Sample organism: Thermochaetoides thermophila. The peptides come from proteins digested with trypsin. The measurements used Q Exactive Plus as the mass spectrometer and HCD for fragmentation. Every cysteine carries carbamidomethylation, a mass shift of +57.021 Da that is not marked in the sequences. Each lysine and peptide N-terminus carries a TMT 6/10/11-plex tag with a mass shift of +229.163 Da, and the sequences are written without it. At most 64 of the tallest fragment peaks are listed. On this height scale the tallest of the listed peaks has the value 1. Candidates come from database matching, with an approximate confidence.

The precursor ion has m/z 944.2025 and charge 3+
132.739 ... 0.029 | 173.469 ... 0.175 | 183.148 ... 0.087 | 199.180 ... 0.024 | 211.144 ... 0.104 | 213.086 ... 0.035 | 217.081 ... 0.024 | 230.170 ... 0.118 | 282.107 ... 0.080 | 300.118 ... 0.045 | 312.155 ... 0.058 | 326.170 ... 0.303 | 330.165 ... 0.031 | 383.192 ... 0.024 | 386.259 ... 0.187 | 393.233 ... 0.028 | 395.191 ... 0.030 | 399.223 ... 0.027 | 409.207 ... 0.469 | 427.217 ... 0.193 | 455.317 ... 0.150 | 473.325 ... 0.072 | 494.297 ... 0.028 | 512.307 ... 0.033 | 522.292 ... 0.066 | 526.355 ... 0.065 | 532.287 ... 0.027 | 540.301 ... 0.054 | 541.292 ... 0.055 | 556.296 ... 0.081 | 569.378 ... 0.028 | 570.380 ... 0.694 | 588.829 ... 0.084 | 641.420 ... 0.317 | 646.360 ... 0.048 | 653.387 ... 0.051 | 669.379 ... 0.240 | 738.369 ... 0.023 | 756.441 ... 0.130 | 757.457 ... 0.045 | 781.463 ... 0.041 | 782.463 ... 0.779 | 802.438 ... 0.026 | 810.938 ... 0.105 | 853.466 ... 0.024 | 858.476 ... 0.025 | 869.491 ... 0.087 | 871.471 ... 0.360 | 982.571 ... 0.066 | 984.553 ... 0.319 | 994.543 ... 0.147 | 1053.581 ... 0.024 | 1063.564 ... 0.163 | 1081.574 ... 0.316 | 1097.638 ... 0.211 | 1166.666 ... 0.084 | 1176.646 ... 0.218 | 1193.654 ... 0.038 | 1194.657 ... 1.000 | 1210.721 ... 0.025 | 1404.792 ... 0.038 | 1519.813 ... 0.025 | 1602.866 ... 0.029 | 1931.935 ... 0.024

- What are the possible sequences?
  YYILPDSLPLDTLLIDDAPKP
Confidence in the match: 0.99

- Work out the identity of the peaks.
  183.148 LP-CO internal | 211.144 LP internal | 213.086 PD internal | 217.081 DT internal | 230.170 cleaved tag | 282.107 PDS-H2O internal | 300.118 PDS internal | 312.155 LDT-H2O internal | 326.170 LPD internal | 330.165 LDT internal | 393.233 b1 | 427.217 PLDT internal | 455.317 y2-H2O | 473.325 y2 | 526.355 APK internal | 540.301 PLDTL internal | 556.296 b2 | 570.380 y3 | 641.420 y4 | 653.387 PLDTLL internal | 669.379 b3 | 756.441 y5 | 782.463 b4 | 853.466 y6-H2O | 871.471 y6 | 984.553 y7 | 994.543 b6 | 1053.581 a7 | 1063.564 b7-H2O | 1081.574 b7 | 1097.638 y8 | 1166.666 a8 | 1176.646 b8-H2O | 1194.657 b8 | 1210.721 y9 | 1404.792 b10 | 1519.813 b11 | 1602.866 b12-H2O

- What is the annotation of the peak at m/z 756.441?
  The ion y5 gives the peak at m/z 756.441; it corresponds to the last 5 residues (DAPKP), charge 1+.